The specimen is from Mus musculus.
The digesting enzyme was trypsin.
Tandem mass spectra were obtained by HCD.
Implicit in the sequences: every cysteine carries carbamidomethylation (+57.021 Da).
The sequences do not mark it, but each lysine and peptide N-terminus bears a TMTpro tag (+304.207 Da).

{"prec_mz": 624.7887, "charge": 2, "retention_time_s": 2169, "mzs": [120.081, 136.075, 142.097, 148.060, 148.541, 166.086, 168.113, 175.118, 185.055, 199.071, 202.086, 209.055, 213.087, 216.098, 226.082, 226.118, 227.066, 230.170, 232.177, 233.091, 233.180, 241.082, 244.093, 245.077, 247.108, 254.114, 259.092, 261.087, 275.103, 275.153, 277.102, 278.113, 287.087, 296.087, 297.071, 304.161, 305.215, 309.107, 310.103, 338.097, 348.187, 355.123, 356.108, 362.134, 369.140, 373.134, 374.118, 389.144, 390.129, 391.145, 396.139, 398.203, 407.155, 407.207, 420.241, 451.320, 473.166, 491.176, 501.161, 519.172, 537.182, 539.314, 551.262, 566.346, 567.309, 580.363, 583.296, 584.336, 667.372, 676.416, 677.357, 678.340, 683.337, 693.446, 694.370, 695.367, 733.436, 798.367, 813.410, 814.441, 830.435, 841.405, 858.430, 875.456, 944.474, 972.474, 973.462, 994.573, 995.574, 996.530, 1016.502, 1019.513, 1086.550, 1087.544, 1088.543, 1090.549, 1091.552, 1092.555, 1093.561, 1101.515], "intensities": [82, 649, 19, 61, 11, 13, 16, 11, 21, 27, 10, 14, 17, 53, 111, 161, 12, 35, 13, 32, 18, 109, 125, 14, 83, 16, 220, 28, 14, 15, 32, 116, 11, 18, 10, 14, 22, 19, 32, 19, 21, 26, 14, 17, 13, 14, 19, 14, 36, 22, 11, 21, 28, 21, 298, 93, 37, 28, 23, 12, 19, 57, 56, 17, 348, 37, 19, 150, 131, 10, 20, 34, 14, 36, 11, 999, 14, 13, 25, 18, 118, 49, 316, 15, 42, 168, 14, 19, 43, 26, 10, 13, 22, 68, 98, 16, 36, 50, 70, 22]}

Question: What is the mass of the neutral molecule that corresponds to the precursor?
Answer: (m/z − 1.00728) × 2 = 1247.563 Da.

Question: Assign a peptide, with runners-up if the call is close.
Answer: DFQYNEE
Confidence: very high, 99%

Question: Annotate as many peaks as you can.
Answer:
148.060,y1
277.102,y2
391.145,y3
420.241,b1
567.309,b2
695.367,b3
858.430,b4
972.474,b5
1101.515,b6
259.092,y2-H2O
373.134,y3-H2O
374.118,y3-NH3
537.182,y4-NH3
677.357,b3-H2O
678.340,b3-NH3
841.405,b4-NH3
539.314,a2
667.372,a3
830.435,a4
944.474,a5
216.098,NE-CO internal
226.082,NE-H2O internal
244.093,NE internal
278.113,YN internal
389.144,YNE-H2O internal
407.155,YNE internal
120.081,Imm-F
136.075,Imm-Y
305.215,intact tag

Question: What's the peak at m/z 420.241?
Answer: The peak at m/z 420.241 belongs to b1, i.e. the first residue (D), charge 1+.

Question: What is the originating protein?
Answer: V-type proton ATPase subunit C 1 (Atp6v1c1, Q9Z1G3), residues 250 to 256.